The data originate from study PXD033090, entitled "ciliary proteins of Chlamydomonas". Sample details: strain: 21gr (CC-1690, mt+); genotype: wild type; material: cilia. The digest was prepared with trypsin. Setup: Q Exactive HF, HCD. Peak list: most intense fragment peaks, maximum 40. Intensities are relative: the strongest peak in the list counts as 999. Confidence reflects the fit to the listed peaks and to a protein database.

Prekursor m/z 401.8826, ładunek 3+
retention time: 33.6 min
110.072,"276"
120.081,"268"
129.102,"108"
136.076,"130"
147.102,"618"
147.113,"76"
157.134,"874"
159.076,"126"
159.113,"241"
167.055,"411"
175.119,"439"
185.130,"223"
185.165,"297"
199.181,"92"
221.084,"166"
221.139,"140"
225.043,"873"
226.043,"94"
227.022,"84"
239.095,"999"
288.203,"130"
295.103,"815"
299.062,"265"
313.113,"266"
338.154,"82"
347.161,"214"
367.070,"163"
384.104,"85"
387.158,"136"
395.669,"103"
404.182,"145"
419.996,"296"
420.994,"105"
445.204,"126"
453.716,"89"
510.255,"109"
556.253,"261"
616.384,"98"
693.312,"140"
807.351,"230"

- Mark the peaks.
  175.119: y1, 556.253: y4, 693.312: y5, 347.161: y5^2, 807.351: y6, 404.182: y6^2, 453.716: y7^2, 510.255: y8^2, 185.130: b2, 338.154: y5-H2O^2, 395.669: y6-NH3^2, 445.204: y7-NH3^2, 157.134: a2, 110.072: H immonium, 136.076: Y immonium

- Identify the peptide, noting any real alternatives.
  ALLVNHSYMR - very high

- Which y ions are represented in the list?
  y1, y4, y5, y6, y7 and y8.

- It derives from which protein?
  Heterokaryon incompatibility domain-containing protein (CHLRE_08g358564v5, A0A2K3DGA6), residues 200 to 209.

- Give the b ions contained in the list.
  b2.

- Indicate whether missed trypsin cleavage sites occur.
  No.